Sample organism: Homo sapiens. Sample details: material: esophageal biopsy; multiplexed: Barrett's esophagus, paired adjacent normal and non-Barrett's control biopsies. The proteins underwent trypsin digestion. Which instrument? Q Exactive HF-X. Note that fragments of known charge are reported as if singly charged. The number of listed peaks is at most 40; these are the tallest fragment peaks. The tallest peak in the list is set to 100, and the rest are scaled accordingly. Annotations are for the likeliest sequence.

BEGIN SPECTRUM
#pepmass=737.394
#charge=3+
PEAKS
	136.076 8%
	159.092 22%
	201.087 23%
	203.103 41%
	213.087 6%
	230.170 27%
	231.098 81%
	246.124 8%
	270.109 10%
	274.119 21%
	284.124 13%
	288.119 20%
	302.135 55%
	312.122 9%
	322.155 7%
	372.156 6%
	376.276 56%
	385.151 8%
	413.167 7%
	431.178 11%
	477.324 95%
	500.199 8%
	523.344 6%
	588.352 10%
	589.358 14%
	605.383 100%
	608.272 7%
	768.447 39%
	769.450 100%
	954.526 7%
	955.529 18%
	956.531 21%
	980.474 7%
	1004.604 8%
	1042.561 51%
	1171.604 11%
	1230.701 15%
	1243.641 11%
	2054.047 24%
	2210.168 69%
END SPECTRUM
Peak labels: 1004.604 (y7); 1230.701 (y9 +PE); 608.272 (b3 +[TMT6plex]-SC[Carbamidomethyl]M); 980.474 (b7); 2210.168 (parent); 230.170 (intact tag)
Peptide call: [TMT6plex]-SC[Carbamidomethyl]MLTGTPESVQSAK[TMT6plex]R - 60%